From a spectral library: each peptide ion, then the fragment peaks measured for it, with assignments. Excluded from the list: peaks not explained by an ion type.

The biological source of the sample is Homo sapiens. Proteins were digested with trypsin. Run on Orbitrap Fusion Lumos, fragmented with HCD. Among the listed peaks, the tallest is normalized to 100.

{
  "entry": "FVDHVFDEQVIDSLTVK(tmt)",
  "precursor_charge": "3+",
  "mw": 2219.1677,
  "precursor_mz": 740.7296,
  "peak_list": [[110.071, 14, "imm(H)"], [120.081, 25, "imm(F)"], [173.128, 11, "SL-CO internal"], [183.112, 8, "SL-H2O internal"], [201.124, 8, "SL internal"], [203.065, 6, "DS internal"], [219.150, 9, "a2"], [229.118, 11, "ID internal"], [230.170, 46, "cleaved tag"], [352.162, 7, "VDH internal"], [376.276, 91, "y1"], [471.234, 10, "a4"], [475.344, 57, "y2"], [495.222, 10, "b8²⁺"], [499.231, 20, "b4"], [559.252, 13, "b9²⁺"], [570.303, 11, "a5"], [576.392, 100, "y3"], [598.297, 29, "b5"], [689.473, 10, "y4"], [745.365, 15, "b6"], [776.508, 12, "y5"], [860.394, 20, "b7"], [873.525, 8, "y6-H2O"], [891.534, 23, "y6"], [989.435, 23, "b8"], [1004.617, 7, "y7"], [1117.492, 49, "b9"], [1216.557, 24, "b10"]]
}
Reliability: 99%

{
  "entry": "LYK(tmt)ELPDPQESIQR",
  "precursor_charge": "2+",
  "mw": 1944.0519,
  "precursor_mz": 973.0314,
  "peak_list": [[175.118, 6, "y1"], [226.117, 3, "PQ internal"], [230.169, 8, "cleaved tag"], [286.151, 2, "y2-NH3"], [303.178, 1, "y2"], [355.162, 2, "PQE internal"], [416.263, 1, "y3"], [442.193, 2, "PQES internal"], [503.293, 7, "y4"], [606.420, 2, "a3"], [632.336, 1, "y5"], [634.413, 8, "b3"], [735.456, 5, "a4"], [763.454, 17, "b4"], [834.960, 6, "y12²⁺"], [839.430, 2, "y7-H2O"], [840.420, 4, "y7-NH3"], [848.544, 6, "a5"], [857.446, 100, "y7"], [876.537, 15, "b5"], [916.490, 4, "y13²⁺"], [964.028, 2, "precursor-H2O²⁺"], [964.517, 1, "precursor-NH3²⁺"], [1069.521, 9, "y9"], [1088.616, 50, "b7"], [1182.609, 4, "y10"], [1311.641, 3, "y11"]]
}
Reliability: 99%

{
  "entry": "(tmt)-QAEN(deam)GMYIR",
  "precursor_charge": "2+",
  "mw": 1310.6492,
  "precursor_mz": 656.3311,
  "peak_list": [[136.075, 31, "imm(Y)"], [158.092, 6, "y1-NH3"], [175.118, 47, "y1"], [230.169, 45, "cleaved tag"], [271.175, 10, "y2-NH3"], [288.202, 5, "y2"], [330.232, 10, "a1"], [352.130, 8, "GMY internal"], [358.227, 23, "b1"], [429.264, 10, "b2"], [434.237, 7, "y3-NH3"], [451.263, 4, "y3"], [530.315, 4, "a3"], [558.304, 17, "b3"], [639.323, 100, "y5"], [647.810, 5, "precursor-NH3²⁺"], [673.331, 47, "b4"], [730.351, 28, "b5"], [754.349, 24, "y6"], [833.394, 13, "a6"], [861.390, 44, "b6"], [883.391, 9, "y7"], [954.430, 18, "y8"], [996.452, 13, "a7"], [1024.451, 23, "b7"]]
}
Reliability: 99%

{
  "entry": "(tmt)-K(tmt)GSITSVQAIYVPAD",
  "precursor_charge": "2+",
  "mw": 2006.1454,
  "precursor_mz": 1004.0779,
  "peak_list": [[136.075, 3, "imm(Y)"], [141.102, 5, "PA-CO internal"], [169.097, 8, "PA internal"], [205.082, 2, "y2"], [230.169, 5, "cleaved tag"], [302.134, 23, "y3"], [401.205, 2, "y4"], [557.356, 4, "b7-H2O²⁺"], [566.360, 16, "b7²⁺"], [587.425, 3, "b1"], [630.389, 68, "b8²⁺"], [657.399, 2, "b9-NH3²⁺"], [665.908, 100, "b9²⁺"], [713.442, 1, "b10-H2O²⁺"], [722.450, 28, "b10²⁺"], [722.951, 30, "b10²⁺ iso1"], [731.481, 2, "b3"], [803.984, 7, "b11²⁺"], [804.483, 10, "b11²⁺ iso1"], [844.564, 3, "b4"], [945.614, 2, "b5"], [1032.646, 5, "b6"], [1131.712, 7, "b7"], [1259.767, 6, "b8"], [1330.810, 6, "b9"], [1443.880, 3, "b10"], [1444.891, 5, "b10 iso1"], [1606.946, 3, "b11"]]
}
Reliability: 99%

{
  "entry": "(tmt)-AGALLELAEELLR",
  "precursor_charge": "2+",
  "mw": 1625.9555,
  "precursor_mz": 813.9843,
  "peak_list": [[158.092, 12, "y1-NH3"], [175.118, 57, "y1"], [201.087, 5, "AE internal"], [215.138, 5, "LE-CO internal"], [230.169, 75, "cleaved tag"], [243.133, 10, "LE internal"], [259.092, 7, "EE internal"], [271.175, 14, "y2-NH3"], [273.212, 22, "a1"], [288.201, 6, "y2"], [301.207, 32, "b1"], [314.169, 5, "ELA internal"], [330.129, 7, "AEE internal"], [330.233, 7, "a2"], [358.229, 21, "b2"], [429.266, 55, "b3"], [443.211, 11, "ELAE internal"], [514.352, 12, "a4"], [530.329, 30, "y4"], [542.349, 56, "b4"], [655.435, 34, "b5"], [730.407, 15, "y6"], [756.478, 7, "a6"], [784.476, 100, "b6"], [804.973, 10, "precursor-H2O²⁺"], [843.492, 36, "y7"], [897.558, 40, "b7"], [968.599, 27, "b8"], [972.538, 26, "y8"], [1085.613, 34, "y9"], [1097.637, 23, "b9"], [1198.696, 30, "y10"], [1226.676, 31, "b10"], [1269.734, 14, "y11"], [1326.761, 42, "y12"], [1339.772, 10, "b11"]]
}
Reliability: 99%